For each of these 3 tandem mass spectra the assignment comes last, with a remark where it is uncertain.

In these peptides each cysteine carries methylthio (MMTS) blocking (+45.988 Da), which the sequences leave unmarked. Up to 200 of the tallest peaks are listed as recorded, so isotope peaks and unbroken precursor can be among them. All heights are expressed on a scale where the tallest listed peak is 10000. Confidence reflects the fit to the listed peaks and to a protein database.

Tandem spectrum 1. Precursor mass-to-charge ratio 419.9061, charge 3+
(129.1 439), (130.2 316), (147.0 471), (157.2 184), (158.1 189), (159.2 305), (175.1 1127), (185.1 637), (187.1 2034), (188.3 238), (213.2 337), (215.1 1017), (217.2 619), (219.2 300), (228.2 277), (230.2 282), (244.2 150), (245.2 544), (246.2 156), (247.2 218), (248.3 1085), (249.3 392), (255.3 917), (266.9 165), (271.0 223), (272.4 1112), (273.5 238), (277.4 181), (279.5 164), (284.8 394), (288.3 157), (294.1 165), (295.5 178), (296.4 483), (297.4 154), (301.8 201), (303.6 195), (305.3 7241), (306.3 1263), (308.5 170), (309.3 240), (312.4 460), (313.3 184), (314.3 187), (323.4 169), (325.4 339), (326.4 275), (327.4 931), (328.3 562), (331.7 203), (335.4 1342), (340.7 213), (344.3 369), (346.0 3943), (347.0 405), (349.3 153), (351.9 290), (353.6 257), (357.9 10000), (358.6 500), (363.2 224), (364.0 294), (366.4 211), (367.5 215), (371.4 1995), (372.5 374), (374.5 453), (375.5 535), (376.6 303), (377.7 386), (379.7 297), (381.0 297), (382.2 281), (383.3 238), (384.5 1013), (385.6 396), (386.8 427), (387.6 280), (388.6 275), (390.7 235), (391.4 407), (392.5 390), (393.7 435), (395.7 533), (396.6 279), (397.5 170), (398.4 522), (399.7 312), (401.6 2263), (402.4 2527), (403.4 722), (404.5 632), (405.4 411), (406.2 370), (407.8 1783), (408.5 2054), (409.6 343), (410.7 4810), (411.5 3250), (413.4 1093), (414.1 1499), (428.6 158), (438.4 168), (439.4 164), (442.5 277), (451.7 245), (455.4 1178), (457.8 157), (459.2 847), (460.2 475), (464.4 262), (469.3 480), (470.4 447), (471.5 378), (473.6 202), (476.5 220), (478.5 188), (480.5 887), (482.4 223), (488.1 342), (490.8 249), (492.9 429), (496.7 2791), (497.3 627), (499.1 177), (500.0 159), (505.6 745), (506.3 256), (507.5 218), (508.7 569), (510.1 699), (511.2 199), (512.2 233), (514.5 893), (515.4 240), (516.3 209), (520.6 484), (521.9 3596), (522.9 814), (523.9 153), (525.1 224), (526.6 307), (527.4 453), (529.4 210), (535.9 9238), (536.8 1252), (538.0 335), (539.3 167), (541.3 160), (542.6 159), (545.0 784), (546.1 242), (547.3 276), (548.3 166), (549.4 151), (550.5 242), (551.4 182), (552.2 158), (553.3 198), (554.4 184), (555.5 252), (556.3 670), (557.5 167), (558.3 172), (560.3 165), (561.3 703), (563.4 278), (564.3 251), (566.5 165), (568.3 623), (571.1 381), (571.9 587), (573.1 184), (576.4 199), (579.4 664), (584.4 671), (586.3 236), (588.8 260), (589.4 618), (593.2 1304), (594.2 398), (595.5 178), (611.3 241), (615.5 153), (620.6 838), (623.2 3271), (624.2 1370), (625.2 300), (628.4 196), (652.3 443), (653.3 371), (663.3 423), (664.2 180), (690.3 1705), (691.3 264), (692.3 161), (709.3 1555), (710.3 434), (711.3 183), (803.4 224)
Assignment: no confident match
Measured neutral mass: 1256.696 Da

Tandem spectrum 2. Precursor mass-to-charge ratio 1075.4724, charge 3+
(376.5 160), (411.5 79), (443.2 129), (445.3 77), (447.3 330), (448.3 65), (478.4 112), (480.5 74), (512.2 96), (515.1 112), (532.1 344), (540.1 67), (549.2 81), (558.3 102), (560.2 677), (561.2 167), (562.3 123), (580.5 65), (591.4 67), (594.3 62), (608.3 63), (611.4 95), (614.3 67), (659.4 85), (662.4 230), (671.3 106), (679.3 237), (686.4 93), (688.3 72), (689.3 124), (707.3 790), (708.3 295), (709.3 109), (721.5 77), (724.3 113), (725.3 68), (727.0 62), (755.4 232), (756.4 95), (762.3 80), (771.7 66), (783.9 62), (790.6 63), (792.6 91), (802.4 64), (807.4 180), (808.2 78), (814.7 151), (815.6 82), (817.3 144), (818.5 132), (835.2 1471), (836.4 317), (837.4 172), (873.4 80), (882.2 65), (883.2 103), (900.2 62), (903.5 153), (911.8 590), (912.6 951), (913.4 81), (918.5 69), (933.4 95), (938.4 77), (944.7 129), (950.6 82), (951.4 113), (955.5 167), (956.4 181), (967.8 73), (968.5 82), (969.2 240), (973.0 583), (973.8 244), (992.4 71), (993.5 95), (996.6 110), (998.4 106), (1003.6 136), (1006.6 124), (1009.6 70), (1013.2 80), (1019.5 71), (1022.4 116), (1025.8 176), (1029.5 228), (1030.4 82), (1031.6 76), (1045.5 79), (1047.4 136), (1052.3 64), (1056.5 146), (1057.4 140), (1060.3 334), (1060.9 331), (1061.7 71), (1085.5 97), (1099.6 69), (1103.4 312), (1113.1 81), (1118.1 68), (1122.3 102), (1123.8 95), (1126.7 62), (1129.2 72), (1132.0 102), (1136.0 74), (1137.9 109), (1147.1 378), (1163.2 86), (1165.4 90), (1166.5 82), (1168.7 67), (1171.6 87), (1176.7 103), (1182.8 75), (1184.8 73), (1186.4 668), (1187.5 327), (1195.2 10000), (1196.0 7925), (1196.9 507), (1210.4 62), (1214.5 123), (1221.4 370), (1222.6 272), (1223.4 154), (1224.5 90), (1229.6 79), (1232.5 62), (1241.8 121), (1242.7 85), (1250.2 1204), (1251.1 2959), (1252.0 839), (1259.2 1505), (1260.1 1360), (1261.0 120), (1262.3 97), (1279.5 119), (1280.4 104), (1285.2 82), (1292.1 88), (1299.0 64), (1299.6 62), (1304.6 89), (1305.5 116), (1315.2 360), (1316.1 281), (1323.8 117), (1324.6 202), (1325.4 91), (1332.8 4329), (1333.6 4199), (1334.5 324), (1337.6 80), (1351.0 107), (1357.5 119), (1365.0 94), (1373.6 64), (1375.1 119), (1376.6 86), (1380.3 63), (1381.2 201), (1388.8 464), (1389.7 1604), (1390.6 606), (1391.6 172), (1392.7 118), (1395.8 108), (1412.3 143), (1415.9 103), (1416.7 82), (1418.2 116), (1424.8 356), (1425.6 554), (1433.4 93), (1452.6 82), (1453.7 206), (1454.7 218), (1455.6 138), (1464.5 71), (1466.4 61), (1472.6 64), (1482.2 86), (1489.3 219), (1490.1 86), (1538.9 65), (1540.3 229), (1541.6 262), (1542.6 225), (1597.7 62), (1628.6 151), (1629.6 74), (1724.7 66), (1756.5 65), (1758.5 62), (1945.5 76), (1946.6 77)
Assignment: none found
Measured neutral mass: 3223.395 Da

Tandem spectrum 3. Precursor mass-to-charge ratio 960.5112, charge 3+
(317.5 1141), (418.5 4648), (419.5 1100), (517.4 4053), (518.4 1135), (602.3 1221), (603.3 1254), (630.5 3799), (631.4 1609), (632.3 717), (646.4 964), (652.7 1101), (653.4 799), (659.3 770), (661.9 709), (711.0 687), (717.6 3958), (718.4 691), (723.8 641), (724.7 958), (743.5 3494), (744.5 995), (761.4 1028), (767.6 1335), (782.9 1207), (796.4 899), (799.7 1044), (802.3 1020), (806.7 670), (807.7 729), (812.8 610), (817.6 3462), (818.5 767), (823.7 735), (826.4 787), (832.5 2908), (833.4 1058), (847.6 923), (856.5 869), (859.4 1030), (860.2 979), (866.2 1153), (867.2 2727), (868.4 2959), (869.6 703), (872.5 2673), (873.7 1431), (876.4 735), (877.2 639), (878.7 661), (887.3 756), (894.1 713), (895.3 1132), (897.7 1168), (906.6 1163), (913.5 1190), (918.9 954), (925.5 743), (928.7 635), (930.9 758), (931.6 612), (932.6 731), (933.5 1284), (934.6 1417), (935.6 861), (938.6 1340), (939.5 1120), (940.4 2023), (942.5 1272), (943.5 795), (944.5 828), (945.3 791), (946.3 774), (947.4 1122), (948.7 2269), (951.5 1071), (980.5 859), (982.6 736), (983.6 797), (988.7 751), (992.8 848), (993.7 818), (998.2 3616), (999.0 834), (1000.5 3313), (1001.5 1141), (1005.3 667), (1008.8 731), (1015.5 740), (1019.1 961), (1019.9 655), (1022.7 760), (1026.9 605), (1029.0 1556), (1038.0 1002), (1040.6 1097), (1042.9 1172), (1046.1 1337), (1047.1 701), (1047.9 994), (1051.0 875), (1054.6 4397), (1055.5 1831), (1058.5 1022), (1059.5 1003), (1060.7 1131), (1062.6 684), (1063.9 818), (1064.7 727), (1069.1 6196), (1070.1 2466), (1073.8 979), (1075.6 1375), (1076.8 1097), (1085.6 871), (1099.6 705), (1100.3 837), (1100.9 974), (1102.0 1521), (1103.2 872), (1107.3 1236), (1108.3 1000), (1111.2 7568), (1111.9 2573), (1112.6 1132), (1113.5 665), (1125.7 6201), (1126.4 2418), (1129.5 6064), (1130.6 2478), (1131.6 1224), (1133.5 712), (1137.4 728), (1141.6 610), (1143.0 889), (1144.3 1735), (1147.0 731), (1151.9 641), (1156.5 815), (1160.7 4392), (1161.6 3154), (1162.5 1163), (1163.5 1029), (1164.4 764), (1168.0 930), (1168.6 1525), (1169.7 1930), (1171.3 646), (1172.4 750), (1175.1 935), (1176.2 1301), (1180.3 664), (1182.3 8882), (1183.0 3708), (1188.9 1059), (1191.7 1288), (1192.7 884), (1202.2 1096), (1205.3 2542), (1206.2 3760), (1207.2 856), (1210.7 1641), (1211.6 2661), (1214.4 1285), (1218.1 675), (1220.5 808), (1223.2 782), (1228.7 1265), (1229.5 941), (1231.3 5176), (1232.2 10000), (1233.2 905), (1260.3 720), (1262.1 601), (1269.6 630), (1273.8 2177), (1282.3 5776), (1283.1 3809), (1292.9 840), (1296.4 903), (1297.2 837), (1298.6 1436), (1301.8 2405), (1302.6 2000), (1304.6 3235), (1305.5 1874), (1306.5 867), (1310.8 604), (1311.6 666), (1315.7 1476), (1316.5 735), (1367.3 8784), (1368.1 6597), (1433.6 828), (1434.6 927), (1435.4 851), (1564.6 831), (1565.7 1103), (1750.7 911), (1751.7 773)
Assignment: not identified
Measured neutral mass: 2878.512 Da

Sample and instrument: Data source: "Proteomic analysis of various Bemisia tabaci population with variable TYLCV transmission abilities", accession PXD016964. The material is from Bemisia tabaci. Whole-body proteomes of nine laboratory-reared whitefly populations from two cryptic species (MEAM1 and MED) differing in their ability to transmit Tomato yellow leaf curl virus were compared. The aim was to find insect and bacterial symbiont proteins associated with efficient virus transmission, with three biological and three technical replicates per population. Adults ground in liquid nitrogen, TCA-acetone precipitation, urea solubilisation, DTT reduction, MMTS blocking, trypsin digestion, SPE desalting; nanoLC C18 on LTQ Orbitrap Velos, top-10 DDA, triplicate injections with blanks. Experimental condition: material: whole adult insects; medium: cotton seedlings. Protein digestion was performed with trypsin. Mass spectrometer: LTQ Orbitrap Velos. Fragment masses are of low resolution, good to about 0.5 m/z.